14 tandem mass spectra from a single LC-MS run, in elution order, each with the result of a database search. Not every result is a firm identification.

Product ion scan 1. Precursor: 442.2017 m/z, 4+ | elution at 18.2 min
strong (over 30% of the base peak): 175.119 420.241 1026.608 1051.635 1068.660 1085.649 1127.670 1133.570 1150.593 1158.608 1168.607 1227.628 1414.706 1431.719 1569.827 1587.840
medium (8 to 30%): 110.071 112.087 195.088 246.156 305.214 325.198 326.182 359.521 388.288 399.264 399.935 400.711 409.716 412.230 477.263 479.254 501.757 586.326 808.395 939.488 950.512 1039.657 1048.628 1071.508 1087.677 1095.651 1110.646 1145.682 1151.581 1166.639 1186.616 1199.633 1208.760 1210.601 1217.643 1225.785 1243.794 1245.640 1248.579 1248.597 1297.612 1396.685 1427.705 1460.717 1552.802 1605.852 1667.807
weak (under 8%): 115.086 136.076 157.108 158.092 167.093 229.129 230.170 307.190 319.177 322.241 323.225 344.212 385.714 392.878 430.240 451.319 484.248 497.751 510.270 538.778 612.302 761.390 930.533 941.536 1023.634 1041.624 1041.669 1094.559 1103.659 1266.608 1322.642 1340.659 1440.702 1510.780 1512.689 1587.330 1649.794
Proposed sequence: (+304.21)-DGHRYS(+79.97)RS(+79.97)PAR (likely, 80%); else (+304.21)-DGHRY(+79.97)S(+79.97)RSPAR (unlikely, 10%); else (+304.21)-DGHRY(+79.97)SRS(+79.97)PAR (unlikely, 5%)
Localization is not certain.
Fragment assignments (first sequence):
110.071 → imm H
112.087 → imm R-17
136.076 → imm Y
157.108 → y1-18
158.092 → y1-17
175.119 → y1
229.129 → y2-17
246.156 → y2
305.214 → intact tag
325.198 → y3-18
326.182 → y3-17
385.714 → b4^2
412.230 → y4-98
420.241 → b1
477.263 → b2
501.757 → b6-98^2
586.326 → a3
1158.608 → b7-98
1248.579 → y10-98

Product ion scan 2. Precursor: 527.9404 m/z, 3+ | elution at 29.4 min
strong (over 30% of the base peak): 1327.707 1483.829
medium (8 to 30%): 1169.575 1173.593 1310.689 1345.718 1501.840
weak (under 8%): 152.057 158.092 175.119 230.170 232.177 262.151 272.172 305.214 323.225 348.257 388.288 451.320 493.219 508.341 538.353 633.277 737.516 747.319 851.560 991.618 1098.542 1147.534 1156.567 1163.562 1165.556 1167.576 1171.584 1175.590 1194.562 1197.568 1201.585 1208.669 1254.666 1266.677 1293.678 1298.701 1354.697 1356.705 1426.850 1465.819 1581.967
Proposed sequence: (+304.21)-K(+304.21)NAS(+79.97)C(+57.02)GTR (probable, 90%)
Elemental formula: C49[13C]14H111N16[15N]4O22PS
Fragment assignments:
158.092 → y1-17
175.119 → y1
305.214 → intact tag
493.219 → y4
633.277 → y6-98
737.516 → b1
747.319 → y7-98
851.560 → b2
991.618 → b4-98
1208.669 → b6-98

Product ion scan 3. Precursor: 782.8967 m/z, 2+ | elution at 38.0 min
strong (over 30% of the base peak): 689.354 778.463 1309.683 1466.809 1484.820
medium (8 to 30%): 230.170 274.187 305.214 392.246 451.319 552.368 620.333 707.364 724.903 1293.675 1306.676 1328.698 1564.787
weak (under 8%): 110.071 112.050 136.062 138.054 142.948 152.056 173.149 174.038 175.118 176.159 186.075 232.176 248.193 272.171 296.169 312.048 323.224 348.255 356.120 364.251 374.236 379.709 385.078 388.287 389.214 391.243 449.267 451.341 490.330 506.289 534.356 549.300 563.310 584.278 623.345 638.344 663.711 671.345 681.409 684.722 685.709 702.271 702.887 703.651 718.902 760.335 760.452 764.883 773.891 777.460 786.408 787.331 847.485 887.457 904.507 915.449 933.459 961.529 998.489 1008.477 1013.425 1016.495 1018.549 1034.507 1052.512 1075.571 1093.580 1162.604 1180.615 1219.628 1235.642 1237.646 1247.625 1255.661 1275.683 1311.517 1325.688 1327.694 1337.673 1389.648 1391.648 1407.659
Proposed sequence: (+304.21)-SGGGGS(+79.97)PETK(+304.21) (confident, 99%)
Elemental formula: C50[13C]14H108N13[15N]4O25P
Fragment assignments:
305.214 → intact tag
364.251 → a1
392.246 → b1
449.267 → b2
451.319 → y1
506.289 → b3
534.356 → y2-18
552.368 → y2
563.310 → b4
620.333 → b5
681.409 → y3
689.354 → b6-98
760.452 → y4-18
773.891 → prec-18^2
778.463 → y4
786.408 → b7-98
787.331 → b6
847.485 → y5-98
904.507 → y6-98
915.449 → b8-98
961.529 → y7-98
1013.425 → b8
1016.495 → b9-98
1018.549 → y8-98
1075.571 → y9-98
1564.787 → prec

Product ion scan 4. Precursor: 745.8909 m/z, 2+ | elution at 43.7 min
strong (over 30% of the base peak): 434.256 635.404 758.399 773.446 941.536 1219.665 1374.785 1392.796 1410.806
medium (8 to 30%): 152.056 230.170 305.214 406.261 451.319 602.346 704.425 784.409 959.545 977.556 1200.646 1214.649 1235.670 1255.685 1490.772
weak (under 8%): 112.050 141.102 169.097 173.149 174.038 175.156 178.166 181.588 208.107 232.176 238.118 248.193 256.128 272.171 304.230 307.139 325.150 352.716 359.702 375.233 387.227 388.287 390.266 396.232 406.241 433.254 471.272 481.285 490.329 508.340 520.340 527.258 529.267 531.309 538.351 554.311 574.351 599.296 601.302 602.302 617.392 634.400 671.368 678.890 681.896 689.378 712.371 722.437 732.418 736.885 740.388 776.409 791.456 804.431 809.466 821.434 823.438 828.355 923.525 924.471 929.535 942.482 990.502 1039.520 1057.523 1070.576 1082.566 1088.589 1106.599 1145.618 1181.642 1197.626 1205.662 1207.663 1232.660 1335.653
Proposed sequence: (+304.21)-EPASS(+79.97)PSK(+304.21) (confident, 99%)
Elemental formula: C49[13C]14H106N11[15N]4O23P
Fragment assignments:
238.118 → PAS-18 internal
256.128 → PAS internal
305.214 → intact tag
352.716 → y4-98^2
396.232 → y5-98^2
406.261 → a1
434.256 → b1
451.319 → y1
520.340 → y2-18
529.267 → y7^2
531.309 → b2
538.351 → y2
574.351 → a3
602.346 → b3
617.392 → y3-18
635.404 → y3
671.368 → b4-18
689.378 → b4
704.425 → y4-98
736.885 → prec-18^2
758.399 → b5-98
791.456 → y5-98
942.482 → b7-98
959.545 → y7-98
1039.520 → y7-18
1057.523 → y7
1490.772 → prec

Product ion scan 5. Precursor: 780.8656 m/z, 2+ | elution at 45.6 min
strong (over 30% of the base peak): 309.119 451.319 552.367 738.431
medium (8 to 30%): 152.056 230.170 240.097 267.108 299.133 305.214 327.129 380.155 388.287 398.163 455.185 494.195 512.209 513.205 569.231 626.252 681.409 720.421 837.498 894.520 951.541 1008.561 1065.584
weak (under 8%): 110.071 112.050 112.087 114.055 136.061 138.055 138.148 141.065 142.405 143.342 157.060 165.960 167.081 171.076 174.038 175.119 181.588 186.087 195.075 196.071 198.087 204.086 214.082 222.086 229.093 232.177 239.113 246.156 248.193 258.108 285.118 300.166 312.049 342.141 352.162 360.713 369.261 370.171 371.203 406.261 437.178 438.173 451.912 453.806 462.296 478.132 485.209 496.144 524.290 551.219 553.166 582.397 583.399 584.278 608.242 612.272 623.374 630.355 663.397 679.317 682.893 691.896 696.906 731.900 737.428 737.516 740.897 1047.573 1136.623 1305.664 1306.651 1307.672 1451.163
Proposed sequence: (+42.01)-AGSS(+79.97)AGGGGVGETK(+304.21) (possible, 60%); else (+42.01)-AGS(+79.97)SAGGGGVGETK(+304.21) (unlikely, 35%)
Localization is not certain.
Fragment assignments (first sequence):
114.055 → b1
171.076 → b2
186.087 → AGG internal
229.093 → GGGG internal
240.097 → b3-18
258.108 → b3
305.214 → intact tag
327.129 → b4-98
398.163 → b5-98
451.319 → y1
455.185 → b6-98
478.132 → b5-18
496.144 → b5
512.209 → b7-98
524.290 → y9-18^2
552.367 → y2
553.166 → b6
569.231 → b8-98
626.252 → b9-98
663.397 → y3-18
681.409 → y3
720.421 → y4-18
738.431 → y4
837.498 → y5
894.520 → y6
951.541 → y7
1008.561 → y8
1047.573 → y9-18
1065.584 → y9
1136.623 → y10

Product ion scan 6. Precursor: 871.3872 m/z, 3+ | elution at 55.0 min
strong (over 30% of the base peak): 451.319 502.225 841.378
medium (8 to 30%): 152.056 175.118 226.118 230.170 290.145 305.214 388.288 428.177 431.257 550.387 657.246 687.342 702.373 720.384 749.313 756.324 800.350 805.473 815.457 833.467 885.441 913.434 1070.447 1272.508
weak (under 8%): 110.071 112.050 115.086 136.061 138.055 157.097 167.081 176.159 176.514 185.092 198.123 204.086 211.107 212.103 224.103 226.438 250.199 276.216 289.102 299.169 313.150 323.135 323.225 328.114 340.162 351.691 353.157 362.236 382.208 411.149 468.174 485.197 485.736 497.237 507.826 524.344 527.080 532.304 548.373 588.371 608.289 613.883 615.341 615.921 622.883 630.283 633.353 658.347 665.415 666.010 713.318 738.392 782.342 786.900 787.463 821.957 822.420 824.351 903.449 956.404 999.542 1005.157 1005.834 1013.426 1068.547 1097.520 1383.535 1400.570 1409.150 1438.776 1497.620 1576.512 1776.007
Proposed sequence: (+304.21)-GS(+79.97)TTSIPSPQSDGGDPNQPDDR (probable, 85%); else (+304.21)-GST(+79.97)TSIPSPQSDGGDPNQPDDR (unlikely, 10%)
Localization is not certain.
Elemental formula: C96[13C]7H164N29[15N]2O46P
Fragment assignments (first sequence):
157.097 → PS-28 internal
167.081 → PS-18 internal
175.118 → y1
185.092 → PS internal
198.123 → PQ-28 internal
212.103 → PN internal
226.118 → PQ internal
290.145 → y2
305.214 → intact tag
313.150 → SPQ internal
328.114 → PDD internal
340.162 → PNQ internal
362.236 → b1
428.177 → PQSD internal
431.257 → b2-98
485.197 → y4-17
497.237 → PSPQS internal
502.225 → y4
532.304 → b3-98
630.283 → b3
633.353 → b4-98
713.318 → b4-18
720.384 → b5-98
749.313 → y14^2
800.350 → b5-18
824.351 → y7-17
833.467 → b6-98
841.378 → y7
913.434 → b6-18
956.404 → y8
1013.426 → y9
1070.447 → y10
1097.520 → b8-18
1272.508 → y12
1383.535 → y13-17
1400.570 → y13
1497.620 → y14

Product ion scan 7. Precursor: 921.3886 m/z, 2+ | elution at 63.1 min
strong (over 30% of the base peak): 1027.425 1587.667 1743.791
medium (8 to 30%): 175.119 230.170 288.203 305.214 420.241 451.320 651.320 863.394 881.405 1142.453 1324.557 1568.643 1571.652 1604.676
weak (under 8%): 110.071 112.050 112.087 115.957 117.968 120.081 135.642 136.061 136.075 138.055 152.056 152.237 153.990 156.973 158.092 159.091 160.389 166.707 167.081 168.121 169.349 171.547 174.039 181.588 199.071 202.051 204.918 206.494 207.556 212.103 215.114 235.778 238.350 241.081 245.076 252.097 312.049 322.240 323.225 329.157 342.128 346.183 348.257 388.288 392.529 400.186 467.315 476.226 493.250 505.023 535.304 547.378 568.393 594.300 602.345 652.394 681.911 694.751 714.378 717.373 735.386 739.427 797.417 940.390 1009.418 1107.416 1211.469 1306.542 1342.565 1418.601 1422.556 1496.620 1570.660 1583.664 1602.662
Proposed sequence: (+304.21)-DLS(+79.97)DSC(+57.02)EGTFGGGR (confident, 99%)
Elemental formula: C65[13C]7H114N19[15N]2O31PS
Fragment assignments:
112.087 → imm R-17
120.081 → imm F
158.092 → y1-17
175.119 → y1
215.114 → y2-17
305.214 → intact tag
329.157 → y4-17
346.183 → y4
420.241 → b1
476.226 → y5-17
493.250 → y5
594.300 → y6
602.345 → b3-98
651.320 → y7
717.373 → b4-98
940.390 → y9
1009.418 → y10-18
1027.425 → y10
1142.453 → y11
1211.469 → y12-98
1324.557 → y13-98

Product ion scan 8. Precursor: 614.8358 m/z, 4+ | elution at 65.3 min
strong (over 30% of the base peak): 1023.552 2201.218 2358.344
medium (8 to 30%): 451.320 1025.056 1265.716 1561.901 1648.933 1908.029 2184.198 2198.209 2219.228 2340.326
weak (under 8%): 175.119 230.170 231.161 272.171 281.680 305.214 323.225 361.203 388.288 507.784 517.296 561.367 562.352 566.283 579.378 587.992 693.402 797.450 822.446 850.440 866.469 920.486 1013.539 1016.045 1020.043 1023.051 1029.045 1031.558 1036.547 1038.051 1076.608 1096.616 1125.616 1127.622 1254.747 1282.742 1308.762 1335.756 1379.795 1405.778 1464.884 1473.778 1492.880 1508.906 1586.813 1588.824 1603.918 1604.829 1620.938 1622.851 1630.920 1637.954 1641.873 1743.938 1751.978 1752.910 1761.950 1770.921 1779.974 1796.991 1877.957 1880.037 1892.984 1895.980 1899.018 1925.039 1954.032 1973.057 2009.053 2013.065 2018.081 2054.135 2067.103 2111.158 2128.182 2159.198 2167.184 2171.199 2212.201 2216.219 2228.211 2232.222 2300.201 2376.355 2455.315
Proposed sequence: (+304.21)-RMEEK(+304.21)PLS(+79.97)SMQK(+304.21) (probable, 95%)
Elemental formula: C84[13C]21H182N21[15N]6O32PS2
Fragment assignments:
231.161 → b1^2
281.680 → y2-17^2
305.214 → intact tag
361.203 → b3^2
451.320 → y1
561.367 → y2-18
562.352 → y2-17
579.378 → y2
693.402 → a3
797.450 → y4
822.446 → a4
850.440 → b4
866.469 → y5-98
1076.608 → y7-98
1254.747 → a5
1265.716 → b5-17
1282.742 → b5
1379.795 → b6
1464.884 → a7
1492.880 → b7
1508.906 → y8-98
1561.901 → b8-98
1637.954 → y9-98
1641.873 → b8-18
1648.933 → b9-98
1779.974 → b10-98
1877.957 → b10
1908.029 → b11-98

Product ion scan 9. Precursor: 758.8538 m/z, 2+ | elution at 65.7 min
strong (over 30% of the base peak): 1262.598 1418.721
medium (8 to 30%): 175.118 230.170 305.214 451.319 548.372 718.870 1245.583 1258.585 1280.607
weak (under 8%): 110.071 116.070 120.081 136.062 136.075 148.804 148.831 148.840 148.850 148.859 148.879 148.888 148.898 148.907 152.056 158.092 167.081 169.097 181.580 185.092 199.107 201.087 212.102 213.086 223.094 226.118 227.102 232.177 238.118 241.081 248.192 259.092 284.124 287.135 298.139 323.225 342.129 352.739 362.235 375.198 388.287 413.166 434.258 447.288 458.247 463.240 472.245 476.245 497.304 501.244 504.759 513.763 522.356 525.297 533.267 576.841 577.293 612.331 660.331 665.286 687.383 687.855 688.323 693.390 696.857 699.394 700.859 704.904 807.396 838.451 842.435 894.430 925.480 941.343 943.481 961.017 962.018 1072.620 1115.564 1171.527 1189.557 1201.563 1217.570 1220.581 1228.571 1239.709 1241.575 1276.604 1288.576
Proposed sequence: (+304.21)-GYSFT(+79.97)TTAER (probable, 90%)
Elemental formula: C57[13C]7H99N14[15N]2O24P
Fragment assignments:
120.081 → imm F
136.075 → imm Y
158.092 → y1-17
175.118 → y1
287.135 → y2-17
305.214 → intact tag
362.235 → b1
375.198 → y3
476.245 → y4
497.304 → a2
525.297 → b2
577.293 → y5
612.331 → b3
660.331 → y6-98
807.396 → y7-98
842.435 → b5-98
894.430 → y8-98
943.481 → b6-98
1115.564 → b8-98

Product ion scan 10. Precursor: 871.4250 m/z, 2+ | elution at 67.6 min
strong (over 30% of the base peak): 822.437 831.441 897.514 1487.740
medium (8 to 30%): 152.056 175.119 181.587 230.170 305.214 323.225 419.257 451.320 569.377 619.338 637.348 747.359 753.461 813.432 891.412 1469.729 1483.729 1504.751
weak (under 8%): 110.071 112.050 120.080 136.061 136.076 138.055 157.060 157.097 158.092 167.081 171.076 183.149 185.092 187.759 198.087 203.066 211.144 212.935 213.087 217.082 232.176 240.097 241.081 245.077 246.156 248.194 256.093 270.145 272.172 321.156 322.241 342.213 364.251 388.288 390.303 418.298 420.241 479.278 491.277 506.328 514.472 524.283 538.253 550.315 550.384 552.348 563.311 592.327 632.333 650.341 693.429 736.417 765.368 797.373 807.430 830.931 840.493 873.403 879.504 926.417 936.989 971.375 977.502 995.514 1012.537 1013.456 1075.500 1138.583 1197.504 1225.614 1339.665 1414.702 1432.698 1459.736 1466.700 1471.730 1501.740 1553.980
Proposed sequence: (+304.21)-NSGS(+79.97)DGSPSPLLAR (confident, 98%)
Elemental formula: C63[13C]7H118N19[15N]2O28P
Fragment assignments:
158.092 → y1-17
175.119 → y1
246.156 → y2
305.214 → intact tag
342.213 → y3-17
419.257 → b1
552.348 → y5-17
563.311 → b3
569.377 → y5
632.333 → b4-98
747.359 → b5-98
753.461 → y7
822.437 → prec-98^2
840.493 → y8
879.504 → y9-18
891.412 → b7-98
897.514 → y9
971.375 → b7-18
995.514 → y10-17
1012.537 → y10
1075.500 → b9-98
1138.583 → y12-98
1225.614 → y13-98

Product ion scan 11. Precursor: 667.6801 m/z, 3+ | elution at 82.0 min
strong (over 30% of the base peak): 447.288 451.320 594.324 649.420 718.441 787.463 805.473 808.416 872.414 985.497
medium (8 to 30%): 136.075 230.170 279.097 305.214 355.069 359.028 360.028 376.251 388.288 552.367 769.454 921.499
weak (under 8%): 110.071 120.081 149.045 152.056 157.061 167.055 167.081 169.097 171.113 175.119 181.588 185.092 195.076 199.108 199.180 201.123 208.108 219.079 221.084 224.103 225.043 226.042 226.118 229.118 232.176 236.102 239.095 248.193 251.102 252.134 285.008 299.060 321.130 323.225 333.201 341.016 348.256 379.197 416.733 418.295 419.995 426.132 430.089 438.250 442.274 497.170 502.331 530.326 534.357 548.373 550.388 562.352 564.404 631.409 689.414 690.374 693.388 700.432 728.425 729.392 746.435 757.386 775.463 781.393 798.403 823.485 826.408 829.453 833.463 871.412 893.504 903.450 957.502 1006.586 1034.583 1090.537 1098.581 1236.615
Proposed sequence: (+304.21)-AAM(+15.99)YDIISS(+79.97)PTK(+304.21) (confident, 98%)
Elemental formula: C73[13C]14H144N15[15N]4O29PS
Fragment assignments:
136.075 → imm Y
171.113 → PT-28 internal
199.108 → PT internal
201.123 → IS internal
219.079 → AM(+15.99) internal
229.118 → DI internal
251.102 → YD-28 internal
279.097 → YD internal
305.214 → intact tag
348.256 → a1
376.251 → b1
426.132 → M(+15.99)YD internal
447.288 → b2
451.320 → y1
497.170 → AM(+15.99)YD internal
530.326 → b3-64
534.357 → y2-18
552.367 → y2
594.324 → b3
631.409 → y3-18
649.420 → y3
693.388 → b4-64
718.441 → y4-98
729.392 → a4
757.386 → b4
798.403 → y4-18
805.473 → y5-98
808.416 → b5-64
872.414 → b5
903.450 → y5
921.499 → b6-64
957.502 → a6
985.497 → b6
1034.583 → b7-64
1098.581 → b7

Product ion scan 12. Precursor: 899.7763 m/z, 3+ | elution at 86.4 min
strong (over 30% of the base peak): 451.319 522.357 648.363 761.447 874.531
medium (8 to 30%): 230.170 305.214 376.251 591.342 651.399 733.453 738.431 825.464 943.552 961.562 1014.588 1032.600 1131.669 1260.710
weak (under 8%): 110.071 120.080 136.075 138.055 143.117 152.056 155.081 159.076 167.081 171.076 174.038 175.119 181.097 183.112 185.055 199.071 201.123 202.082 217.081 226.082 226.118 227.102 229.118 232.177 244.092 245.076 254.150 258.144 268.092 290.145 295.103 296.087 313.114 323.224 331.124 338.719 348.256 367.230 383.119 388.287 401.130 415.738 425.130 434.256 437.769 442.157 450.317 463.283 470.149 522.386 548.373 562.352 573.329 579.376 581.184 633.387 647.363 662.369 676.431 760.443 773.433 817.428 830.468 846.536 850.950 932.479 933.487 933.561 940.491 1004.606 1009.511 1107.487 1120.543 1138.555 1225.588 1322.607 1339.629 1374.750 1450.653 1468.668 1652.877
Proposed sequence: (+304.21)-ASQGLISAVENSES(+79.97)DSSEAK(+304.21) (confident, 98%)
Elemental formula: C96[13C]14H184N25[15N]4O46P
Fragment assignments:
159.076 → SA internal
183.112 → IS-18 internal
199.071 → SE-18 internal
201.123 → IS internal
202.082 → NS internal
217.081 → SE internal
226.082 → EN-18 internal
229.118 → VE internal
244.092 → EN internal
258.144 → SAV internal
305.214 → intact tag
313.114 → ENS-18 internal
331.124 → ENS internal
348.256 → a1
376.251 → b1
451.319 → y1
463.283 → b2
522.357 → y2
573.329 → b3-18
591.342 → b3
633.387 → y3-18
648.363 → b4
651.399 → y3
733.453 → a5
738.431 → y4
761.447 → b5
825.464 → y5
846.536 → a6
874.531 → b6
940.491 → y6
943.552 → b7-18
961.562 → b7
1004.606 → a8
1009.511 → y7-98
1014.588 → b8-18
1032.600 → b8
1107.487 → y7
1131.669 → b9
1138.555 → y8-98
1225.588 → y9-98
1260.710 → b10
1339.629 → y10-98
1374.750 → b11
1468.668 → y11-98

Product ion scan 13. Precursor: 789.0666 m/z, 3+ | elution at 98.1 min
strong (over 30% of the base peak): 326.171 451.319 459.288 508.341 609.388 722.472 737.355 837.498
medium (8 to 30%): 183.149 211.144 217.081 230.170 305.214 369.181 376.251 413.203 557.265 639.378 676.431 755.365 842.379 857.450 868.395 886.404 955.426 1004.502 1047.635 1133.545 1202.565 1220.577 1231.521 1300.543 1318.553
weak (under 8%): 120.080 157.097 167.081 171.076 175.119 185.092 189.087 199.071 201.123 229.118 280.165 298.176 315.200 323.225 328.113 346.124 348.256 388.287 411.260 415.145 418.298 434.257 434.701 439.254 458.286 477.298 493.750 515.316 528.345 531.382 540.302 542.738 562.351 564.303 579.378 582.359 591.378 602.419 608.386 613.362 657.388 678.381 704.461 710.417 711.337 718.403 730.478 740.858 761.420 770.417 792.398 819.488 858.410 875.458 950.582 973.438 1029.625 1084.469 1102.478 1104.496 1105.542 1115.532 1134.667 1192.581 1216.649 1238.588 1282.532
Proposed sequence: (+304.21)-AT(+79.97)PTMSEESPLDLTGK(+304.21) (confident, 99%)
Elemental formula: C86[13C]14H168N19[15N]4O37PS
Fragment assignments:
157.097 → SP-28 internal
167.081 → SP-18 internal
183.149 → PL-28 internal
185.092 → SP internal
189.087 → SE-28 internal
199.071 → SE-18 internal
201.123 → LD-28 internal
211.144 → PL internal
217.081 → SE internal
229.118 → LD internal
280.165 → SPL-18 internal
298.176 → SPL internal
305.214 → intact tag
326.171 → PLD internal
328.113 → SEE-18 internal
346.124 → SEE internal
348.256 → a1
376.251 → b1
413.203 → SPLD internal
439.254 → PLDL internal
451.319 → y1
459.288 → b2-98
508.341 → y2
515.316 → y7-18^2
540.302 → PLDLT internal
557.265 → b2
591.378 → y3-18
609.388 → y3
657.388 → b4-98
704.461 → y4-18
722.472 → y4
737.355 → b4-18
755.365 → b4
819.488 → y5-18
837.498 → y5
858.410 → a5
868.395 → b5-18
875.458 → b6-98
886.404 → b5
950.582 → y6
955.426 → b6-18
973.438 → b6
1004.502 → b7-98
1029.625 → y7-18
1047.635 → y7
1084.469 → b7-18
1102.478 → b7
1133.545 → b8-98
1134.667 → y8
1220.577 → b9-98
1231.521 → b8
1300.543 → b9-18
1318.553 → b9

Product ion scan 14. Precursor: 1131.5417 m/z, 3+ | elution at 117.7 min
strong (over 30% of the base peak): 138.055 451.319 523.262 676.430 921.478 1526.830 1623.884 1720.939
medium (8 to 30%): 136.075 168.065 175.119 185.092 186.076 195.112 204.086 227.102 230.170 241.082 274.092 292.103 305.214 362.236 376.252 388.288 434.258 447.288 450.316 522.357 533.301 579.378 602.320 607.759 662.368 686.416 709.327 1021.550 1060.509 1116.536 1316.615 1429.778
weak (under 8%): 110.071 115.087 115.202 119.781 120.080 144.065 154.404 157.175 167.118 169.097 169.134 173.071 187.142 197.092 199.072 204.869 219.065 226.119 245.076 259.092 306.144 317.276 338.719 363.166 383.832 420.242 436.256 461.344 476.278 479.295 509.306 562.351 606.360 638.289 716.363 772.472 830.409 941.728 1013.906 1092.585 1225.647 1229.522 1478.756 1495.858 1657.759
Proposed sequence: (+304.21)-GGGGS(+79.97)GGGGTQGAEEEPPPPLQAVLVADSFNR (probable, 95%)
Elemental formula: C135[13C]7H224N39[15N]2O53P
Fragment assignments:
120.080 → imm F
175.119 → y1
305.214 → intact tag
362.236 → b1
436.256 → PPLQ internal
476.278 → b3
509.306 → PLQAV internal
523.262 → y4
533.301 → b4
602.320 → b5-98
606.360 → PPLQAV internal
638.289 → y5
709.327 → y6
716.363 → b7-98
830.409 → b9-98
921.478 → y8
1116.536 → b12-98
1316.615 → b14-98
1429.778 → y13
1526.830 → y14
1623.884 → y15
1720.939 → y16

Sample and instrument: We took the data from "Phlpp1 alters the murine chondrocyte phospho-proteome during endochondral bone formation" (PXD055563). In terms of species, the sample is from Mus musculus. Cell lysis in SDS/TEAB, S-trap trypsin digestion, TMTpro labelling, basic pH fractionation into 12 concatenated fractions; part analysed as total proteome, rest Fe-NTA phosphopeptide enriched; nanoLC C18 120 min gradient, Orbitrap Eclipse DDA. Recorded for this sample: material: chondrocytes; extract: phosphopeptide enriched (Fe-NTA); fraction: 04. Peptides were produced with trypsin as the protease.